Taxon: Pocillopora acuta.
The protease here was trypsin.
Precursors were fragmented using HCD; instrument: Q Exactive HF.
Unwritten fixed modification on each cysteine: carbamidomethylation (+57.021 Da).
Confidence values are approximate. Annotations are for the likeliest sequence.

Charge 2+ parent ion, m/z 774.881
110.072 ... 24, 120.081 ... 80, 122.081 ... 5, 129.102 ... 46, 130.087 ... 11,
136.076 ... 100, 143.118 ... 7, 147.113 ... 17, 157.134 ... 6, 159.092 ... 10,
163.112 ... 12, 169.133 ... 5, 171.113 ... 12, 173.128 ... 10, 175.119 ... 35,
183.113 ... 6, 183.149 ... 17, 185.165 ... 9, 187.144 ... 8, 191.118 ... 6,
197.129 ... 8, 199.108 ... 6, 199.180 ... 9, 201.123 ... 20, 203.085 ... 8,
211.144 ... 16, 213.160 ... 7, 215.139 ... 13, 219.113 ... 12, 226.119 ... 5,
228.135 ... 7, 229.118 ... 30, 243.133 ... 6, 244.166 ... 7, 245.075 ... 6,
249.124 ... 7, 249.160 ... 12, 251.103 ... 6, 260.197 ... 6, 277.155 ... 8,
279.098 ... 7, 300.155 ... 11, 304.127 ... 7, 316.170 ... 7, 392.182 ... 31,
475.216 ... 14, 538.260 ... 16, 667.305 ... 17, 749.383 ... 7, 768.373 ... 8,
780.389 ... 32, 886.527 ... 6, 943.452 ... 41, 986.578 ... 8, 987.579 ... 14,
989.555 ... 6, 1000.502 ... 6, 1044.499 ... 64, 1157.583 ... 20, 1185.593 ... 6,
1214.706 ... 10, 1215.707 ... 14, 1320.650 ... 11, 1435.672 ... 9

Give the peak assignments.
175.119 (y1) | 538.260 (y4) | 667.305 (y5) | 780.389 (y6) | 943.452 (y7) | 1044.499 (y8) | 1157.583 (y9) | 1320.650 (y10) | 1435.672 (y11) | 229.118 (b2) | 392.182 (b3) | 201.123 (a2) | 187.144 (LT-CO internal) | 197.129 (LT-H2O internal) | 215.139 (LT internal) | 243.133 (LE internal) | 249.124 (TF internal) | 249.160 (YL-CO internal) | 251.103 (DY-CO internal) | 277.155 (YL internal) | 279.098 (DY internal) | 120.081 (imm F) | 136.076 (imm Y)

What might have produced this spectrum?
1) IDYLTYLETFDR | very high, 99%